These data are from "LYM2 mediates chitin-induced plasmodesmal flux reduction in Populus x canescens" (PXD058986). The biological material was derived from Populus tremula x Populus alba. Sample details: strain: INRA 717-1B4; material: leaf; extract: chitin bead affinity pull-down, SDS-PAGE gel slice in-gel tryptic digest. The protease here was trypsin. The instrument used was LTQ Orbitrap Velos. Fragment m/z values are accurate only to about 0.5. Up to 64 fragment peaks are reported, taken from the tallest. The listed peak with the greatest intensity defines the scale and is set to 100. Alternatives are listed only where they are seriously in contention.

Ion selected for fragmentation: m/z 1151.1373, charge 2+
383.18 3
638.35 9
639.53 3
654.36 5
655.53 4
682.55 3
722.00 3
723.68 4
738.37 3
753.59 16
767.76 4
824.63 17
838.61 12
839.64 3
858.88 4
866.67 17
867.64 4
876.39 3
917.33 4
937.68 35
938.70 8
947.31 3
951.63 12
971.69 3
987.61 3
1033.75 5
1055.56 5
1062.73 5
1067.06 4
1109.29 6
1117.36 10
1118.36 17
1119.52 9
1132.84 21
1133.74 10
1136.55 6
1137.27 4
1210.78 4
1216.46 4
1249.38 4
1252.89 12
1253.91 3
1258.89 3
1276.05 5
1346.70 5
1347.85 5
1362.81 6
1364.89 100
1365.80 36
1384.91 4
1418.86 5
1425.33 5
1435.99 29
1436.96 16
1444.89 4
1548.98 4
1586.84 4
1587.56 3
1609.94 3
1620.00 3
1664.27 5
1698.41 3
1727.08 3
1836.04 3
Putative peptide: LVIADVAALAPGTGTLTVFTNEK
P(correct): 90%
Runners-up: nothing close
Chemical formula: C104H173N25O33; Share of listed intensity explained: 58%; Bond coverage: 7 of 22; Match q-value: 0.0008; Order not shown by the fragments: L1-A7, P11-G12, T13-T15, L16-V18, F19-K23
Peak assignments: 638.35 (y5) | 951.63 (y8) | 1210.78 (y11) | 1364.89 (y13) | 1435.99 (y14) | 1548.98 (y15) | 1620.00 (y16) | 682.55 (b7) | 753.59 (b8) | 866.67 (b9) | 937.68 (b10) | 1664.27 (b18) | 1346.70 (y13-18) | 1347.85 (y13-17) | 1418.86 (y14-17) | 838.61 (y7 or a9) | 639.53 (y5 iso1) | 867.64 (b9 iso1) | 938.70 (b10 iso1) | 1365.80 (y13 iso1) | 1436.96 (y14 iso1)